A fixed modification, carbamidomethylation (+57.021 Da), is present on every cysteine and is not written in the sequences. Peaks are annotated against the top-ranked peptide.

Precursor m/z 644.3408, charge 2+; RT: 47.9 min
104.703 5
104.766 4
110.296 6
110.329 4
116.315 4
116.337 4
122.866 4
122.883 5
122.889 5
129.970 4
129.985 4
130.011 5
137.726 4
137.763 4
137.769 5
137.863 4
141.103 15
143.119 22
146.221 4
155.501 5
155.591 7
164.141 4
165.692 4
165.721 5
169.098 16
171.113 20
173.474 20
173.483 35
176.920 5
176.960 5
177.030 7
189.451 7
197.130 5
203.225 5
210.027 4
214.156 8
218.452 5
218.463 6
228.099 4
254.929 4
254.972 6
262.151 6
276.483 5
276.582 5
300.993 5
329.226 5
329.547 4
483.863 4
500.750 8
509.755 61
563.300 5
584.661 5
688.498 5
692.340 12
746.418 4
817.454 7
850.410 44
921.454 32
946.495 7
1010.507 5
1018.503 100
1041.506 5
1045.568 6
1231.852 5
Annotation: y2 +SR 262.151; y5 +VAM 563.300; y6 +E 692.340; y8 +GT 850.410; y9 +A 921.454; y10 +P 1018.503; y10 2+ 509.755; b2 +GI 171.113; y10-H2O 2+ 500.750; a2 143.119; internal PA-CO 141.103; internal PA 169.098; internal VP 197.130
Best match: GIVPAGTEVAMSR (confidence 0.99)
PTMs: none | Elemental formula: C54H94N16O18S | Calculated monoisotopic mass: 1286.6653 Da | Error: +1.4 ppm | Bonds covered: 7 of 12 | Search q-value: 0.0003 | Source protein: Glycosyl transferase, group 1 family protein (DVU_0328, Q72F86) | Species: Nitratidesulfovibrio vulgaris | Order taken from the database: G1-I2, G6-T7, V9-M11, S12-R13

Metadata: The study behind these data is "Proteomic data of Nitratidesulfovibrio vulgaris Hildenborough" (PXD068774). Species of origin: Nitratidesulfovibrio vulgaris str. Hildenborough. Conditions of this sample: strain: Hildenborough DSM 644; material: whole cell pellet; treatment: no sulfamethoxazole; dose: 0 µM; medium: hydrogen, acetate, sulfate; time: day 31, late stationary phase; extract: tryptic digest of crude extract. Proteins were subjected to digestion with trypsin. Measured on Orbitrap Fusion (HCD).